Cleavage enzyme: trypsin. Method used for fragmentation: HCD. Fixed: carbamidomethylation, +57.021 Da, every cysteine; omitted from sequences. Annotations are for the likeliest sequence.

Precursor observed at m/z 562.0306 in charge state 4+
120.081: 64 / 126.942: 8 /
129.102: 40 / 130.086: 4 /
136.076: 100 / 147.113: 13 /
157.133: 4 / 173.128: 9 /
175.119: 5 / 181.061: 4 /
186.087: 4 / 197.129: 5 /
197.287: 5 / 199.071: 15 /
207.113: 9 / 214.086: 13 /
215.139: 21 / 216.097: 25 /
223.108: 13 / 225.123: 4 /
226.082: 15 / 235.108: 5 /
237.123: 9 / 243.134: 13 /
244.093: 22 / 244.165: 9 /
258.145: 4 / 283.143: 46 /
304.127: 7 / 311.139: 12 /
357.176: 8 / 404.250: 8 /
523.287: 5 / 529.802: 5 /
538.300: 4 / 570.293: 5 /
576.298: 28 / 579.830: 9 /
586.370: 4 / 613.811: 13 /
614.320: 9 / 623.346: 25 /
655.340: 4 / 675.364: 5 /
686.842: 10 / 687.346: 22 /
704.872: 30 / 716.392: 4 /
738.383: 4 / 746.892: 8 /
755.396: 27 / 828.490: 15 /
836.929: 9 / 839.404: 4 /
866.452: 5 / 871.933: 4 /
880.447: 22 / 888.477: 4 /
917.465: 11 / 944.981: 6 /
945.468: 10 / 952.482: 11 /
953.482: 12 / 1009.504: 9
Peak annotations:
m/z 147.113: y1+
m/z 404.250: y3+
m/z 576.298: y5+
m/z 675.364: y6+
m/z 917.465: y8+
m/z 523.287: y9++
m/z 579.830: y10++
m/z 623.346: y11++
m/z 704.872: y12++
m/z 755.396: y13++
m/z 836.929: y14++
m/z 880.447: y15++
m/z 944.981: y16++
m/z 244.093: b2+
m/z 357.176: b3+
m/z 129.102: y1-H2O+
m/z 130.086: y1-NH3+
m/z 258.145: y2-H2O+
m/z 746.892: y13-NH3++
m/z 871.933: y15-NH3++
m/z 226.082: b2-H2O+
m/z 216.097: a2+
m/z 215.139: EL-CO internal
m/z 225.123: EL-H2O internal
m/z 243.134: EL internal
m/z 136.076: imm Y
Match: NELESYTYSLKNQVGDKEK [almost certain]
Mods: none | Molecular formula: C97H153N25O36 | Precursor mass error: +1.0 ppm | Matched intensity: 54% | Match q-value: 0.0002 | Neutral mass: 2244.093 Da | Stretches of unproven order: N1-E2, N12-Q13, G15-D16, K17-E18